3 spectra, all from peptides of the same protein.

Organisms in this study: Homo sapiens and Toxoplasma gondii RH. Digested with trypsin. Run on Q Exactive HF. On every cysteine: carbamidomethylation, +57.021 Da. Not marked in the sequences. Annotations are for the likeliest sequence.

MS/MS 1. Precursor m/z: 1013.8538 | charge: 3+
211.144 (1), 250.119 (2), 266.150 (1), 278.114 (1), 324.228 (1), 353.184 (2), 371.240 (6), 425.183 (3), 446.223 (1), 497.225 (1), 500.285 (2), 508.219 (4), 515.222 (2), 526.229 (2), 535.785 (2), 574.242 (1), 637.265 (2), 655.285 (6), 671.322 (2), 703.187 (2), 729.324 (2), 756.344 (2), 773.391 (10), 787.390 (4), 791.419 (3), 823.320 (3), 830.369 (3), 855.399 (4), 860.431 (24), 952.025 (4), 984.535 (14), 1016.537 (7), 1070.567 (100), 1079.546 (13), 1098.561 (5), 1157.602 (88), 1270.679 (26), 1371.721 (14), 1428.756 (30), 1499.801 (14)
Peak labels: 371.240 y3 +PVR; 500.285 y4 +E; 773.391 y6 +CI; 860.431 y7 +S; 1070.567 y9 +PL; 535.785 y9(2+); 1157.602 y10 +S; 1270.679 y11 +L; 1371.721 y12 +T; 1428.756 y13 +G; 1499.801 y14 +A; 278.114 b2 +NY; 425.183 b3 +F; 526.229 b4 +T; 508.219 b4-H2O; 655.285 b5-H2O; 756.344 b6-H2O; 1079.546 b9-H2O; 250.119 a2; 211.144 int. PL; 324.228 int. PLL
Peptide call: NYFTFTPLLPSVCAGTLSPLSCIEPVR, 99%

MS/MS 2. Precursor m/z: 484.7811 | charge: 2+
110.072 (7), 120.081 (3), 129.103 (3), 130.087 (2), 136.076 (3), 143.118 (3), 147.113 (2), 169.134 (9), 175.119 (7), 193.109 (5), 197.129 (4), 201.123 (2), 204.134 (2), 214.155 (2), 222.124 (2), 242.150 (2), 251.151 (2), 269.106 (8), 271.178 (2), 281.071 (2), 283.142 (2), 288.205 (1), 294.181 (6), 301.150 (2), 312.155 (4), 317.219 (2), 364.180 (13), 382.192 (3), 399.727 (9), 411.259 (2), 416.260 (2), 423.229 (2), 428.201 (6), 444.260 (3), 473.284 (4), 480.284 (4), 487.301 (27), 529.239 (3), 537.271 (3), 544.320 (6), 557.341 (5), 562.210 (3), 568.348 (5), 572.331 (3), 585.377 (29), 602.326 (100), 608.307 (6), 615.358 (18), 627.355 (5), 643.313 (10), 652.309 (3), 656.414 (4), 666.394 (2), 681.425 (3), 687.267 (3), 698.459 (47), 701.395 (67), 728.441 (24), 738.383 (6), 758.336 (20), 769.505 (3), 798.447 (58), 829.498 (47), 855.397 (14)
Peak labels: 175.119 y1 +R; 288.205 y2 +L; 416.260 y3 +Q; 487.301 y4 +A; 602.326 y5 +D; 701.395 y6 +V; 798.447 y7 +P; 399.727 y7(2+); 271.178 y2-NH3; 143.118 a2; 169.134 int. PV-CO; 197.129 int. PV; 214.155 int. QL-CO; 242.150 int. QL; 312.155 int. PVD
Peptide call: GLPVDAQLR, 99%

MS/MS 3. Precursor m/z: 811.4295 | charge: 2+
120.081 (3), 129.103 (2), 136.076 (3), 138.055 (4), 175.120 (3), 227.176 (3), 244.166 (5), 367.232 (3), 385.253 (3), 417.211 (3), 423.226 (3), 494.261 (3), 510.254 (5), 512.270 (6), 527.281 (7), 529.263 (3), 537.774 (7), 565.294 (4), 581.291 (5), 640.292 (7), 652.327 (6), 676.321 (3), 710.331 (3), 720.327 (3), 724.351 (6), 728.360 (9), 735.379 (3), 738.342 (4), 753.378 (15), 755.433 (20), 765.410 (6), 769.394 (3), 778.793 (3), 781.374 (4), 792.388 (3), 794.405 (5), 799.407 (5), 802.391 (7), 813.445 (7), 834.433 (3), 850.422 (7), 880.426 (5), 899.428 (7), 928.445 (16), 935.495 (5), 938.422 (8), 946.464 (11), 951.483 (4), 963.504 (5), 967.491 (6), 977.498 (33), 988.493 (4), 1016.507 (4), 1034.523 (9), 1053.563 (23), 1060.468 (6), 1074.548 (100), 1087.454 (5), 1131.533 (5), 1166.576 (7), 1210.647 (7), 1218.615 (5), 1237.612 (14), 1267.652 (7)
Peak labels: 494.261 y4; 565.294 y5 +A; 652.327 y6 +S; 765.410 y7 +I; 880.426 y8 +D; 977.498 y9 +P; 1074.548 y10 +P; 537.774 y10(2+); 1237.612 y11 +Y; 227.176 b2 +LL; 129.103 y1-H2O; 529.263 y10-NH3(2+); 367.232 b4-H2O; 423.226 int. PPDI; 510.254 int. PPDIS; 581.291 int. PPDISA; 120.081 Imm-F; 136.076 Imm-Y
Peptide call: LLGTYPPDISAFAEK, 99%

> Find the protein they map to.
NADH:ubiquinone reductase (non-electrogenic) (BN1205_082690, B9PTW2, Toxoplasma gondii).

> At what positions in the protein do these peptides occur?
NYFTFTPLLPSVCAGTLSPLSCIEPVR (184-210), LLGTYPPDISAFAEK (360-374), GLPVDAQLR (450-458).

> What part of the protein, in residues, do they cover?
51 of 657 residues (8%).